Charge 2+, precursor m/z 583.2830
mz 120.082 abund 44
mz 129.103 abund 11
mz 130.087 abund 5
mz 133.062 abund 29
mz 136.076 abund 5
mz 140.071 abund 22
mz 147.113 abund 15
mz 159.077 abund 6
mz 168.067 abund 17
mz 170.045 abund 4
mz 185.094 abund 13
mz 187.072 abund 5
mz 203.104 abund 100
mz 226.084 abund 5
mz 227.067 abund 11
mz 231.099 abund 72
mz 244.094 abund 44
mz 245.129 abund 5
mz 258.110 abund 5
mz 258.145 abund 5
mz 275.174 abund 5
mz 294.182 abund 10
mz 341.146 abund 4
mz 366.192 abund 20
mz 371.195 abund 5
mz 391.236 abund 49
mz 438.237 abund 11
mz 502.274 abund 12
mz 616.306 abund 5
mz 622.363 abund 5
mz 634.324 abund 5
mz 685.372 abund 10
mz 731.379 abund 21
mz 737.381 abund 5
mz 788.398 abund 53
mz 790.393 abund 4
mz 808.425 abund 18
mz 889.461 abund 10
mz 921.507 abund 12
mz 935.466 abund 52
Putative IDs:
#1 TEFGPS[+27.9949]QPFK - 0.90
Modified residues: formylation on S6 | Error: +5.4 ppm | Matched intensity: 72% | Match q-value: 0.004 | Stretches of unproven order: T1-E2, S6-Q7
Assignments: 203.104 (a2) | 231.099 (b2) | 788.398 (y7) | 935.466 (y8) | 391.236 (y3) | 120.082 (imm. F) | 244.094 (int(S[+27.9949]Q)) | 731.379 (y6) | 366.192 (y6++) | 147.113 (y1) | 502.274 (y4-NH3) | 129.103 (y1-H2O) | 294.182 (y2) | 130.087 (y1-NH3) | 616.306 (y5-H2O) | 226.084 (int(S[+27.9949]Q-H2O)) | 634.324 (y5) | 245.129 (int(PF)) | 341.146 (int(PS[+27.9949]Q))

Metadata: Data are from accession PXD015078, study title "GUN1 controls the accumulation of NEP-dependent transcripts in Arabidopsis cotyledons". Sample origin: Arabidopsis thaliana. Enzymatic digestion was performed using trypsin. What were the spectra measured on? Q Exactive.